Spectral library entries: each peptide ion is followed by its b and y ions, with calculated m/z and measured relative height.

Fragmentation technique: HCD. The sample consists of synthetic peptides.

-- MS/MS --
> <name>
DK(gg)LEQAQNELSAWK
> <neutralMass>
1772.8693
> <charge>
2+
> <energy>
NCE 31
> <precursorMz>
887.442
147.113|26 (y1);333.192|60 (y2);358.172|63 (b2);
404.229|37 (y3);471.256|81 (b3);491.261|76 (y4);
585.773|3 (b9 2+);600.299|28 (b4);604.345|34 (y5);
728.357|20 (b5);733.388|21 (y6);799.394|15 (b6);
814.389|4 (b13 2+);829.928|13 (y13 2+);847.431|48 (y7);
927.453|9 (b7);975.489|48 (y8);1041.496|3 (b8);
1046.526|100 (y9);1170.539|7 (b9);1174.585|70 (y10);
1283.623|6 (b10);1303.628|94 (y11);1370.655|2 (b11);
1416.712|69 (y12);1441.692|7 (b12)

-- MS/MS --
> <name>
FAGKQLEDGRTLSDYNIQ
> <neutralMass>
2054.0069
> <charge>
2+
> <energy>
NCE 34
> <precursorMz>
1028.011
147.076|100 (y1);219.113|39 (b2);260.160|46 (y2);
276.134|15 (b3);404.229|38 (b4);532.288|56 (b5);
645.372|27 (b6);759.881|70 (b14 2+);841.413|23 (b15 2+);
889.441|34 (b8);898.434|61 (b16 2+);1102.564|17 (b10);
1166.580|65 (y10);1281.607|34 (y11);1410.650|45 (y12);
1518.755|67 (b14);1523.734|56 (y13);1651.792|36 (y14);
1795.861|19 (b16)

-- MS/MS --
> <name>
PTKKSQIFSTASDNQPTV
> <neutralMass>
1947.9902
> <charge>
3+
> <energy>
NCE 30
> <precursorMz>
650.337
118.086|3 (y1);199.108|40 (b2);219.134|21 (y2);
316.187|100 (y3);327.203|4 (b3);392.240|6 (b7 2+);
444.245|2 (y4);455.298|3 (b4);465.774|10 (b8 2+);
509.290|7 (b9 2+);559.814|9 (b10 2+);595.332|19 (b11 2+);
638.848|11 (b12 2+);670.388|4 (b6);696.362|26 (b13 2+);
753.383|23 (b14 2+);783.472|11 (b7);817.413|74 (b15 2+);
916.463|3 (b17 2+);930.541|6 (b8);1017.573|3 (b9);
1118.620|2 (b10);1189.658|2 (b11);1391.717|1 (b13)

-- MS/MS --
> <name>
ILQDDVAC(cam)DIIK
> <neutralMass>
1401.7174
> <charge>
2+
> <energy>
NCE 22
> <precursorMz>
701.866
147.113|12 (y1);227.175|38 (b2);260.197|8 (y2);
355.234|23 (b3);373.281|3 (y3);470.261|8 (b4);
488.308|6 (y4);585.288|9 (b5);588.782|100 (y10 2+);
645.324|33 (y11 2+);648.339|17 (y5);684.356|12 (b6);
719.376|47 (y6);755.393|4 (b7);818.444|12 (y7);
915.424|1 (b8);933.471|14 (y8);1030.451|3 (b9);
1048.498|39 (y9);1143.535|4 (b10);1176.557|37 (y10);
1256.619|4 (b11);1289.641|3 (y11)